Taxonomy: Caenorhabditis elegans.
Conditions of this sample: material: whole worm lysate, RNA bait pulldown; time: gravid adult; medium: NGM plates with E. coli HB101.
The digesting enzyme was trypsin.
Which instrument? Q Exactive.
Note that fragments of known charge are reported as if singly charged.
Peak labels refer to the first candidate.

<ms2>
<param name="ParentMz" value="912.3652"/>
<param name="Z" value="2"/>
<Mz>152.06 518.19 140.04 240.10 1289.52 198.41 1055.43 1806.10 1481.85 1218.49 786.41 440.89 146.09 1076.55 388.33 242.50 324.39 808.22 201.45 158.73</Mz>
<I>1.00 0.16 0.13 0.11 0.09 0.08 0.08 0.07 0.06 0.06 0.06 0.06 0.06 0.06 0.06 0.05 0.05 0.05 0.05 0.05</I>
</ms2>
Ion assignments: [(1055.43, "y9+"), (1218.49, "y10+ +Y"), (1289.52, "y11+ +A"), (240.10, "b2-NH3+"), (518.19, "b4-NH3+")]
Shortlist:
* QQYDAYGFDDDETEK (60%)
* another sequence or form (40%)
Measured neutral mass: 1822.716 Da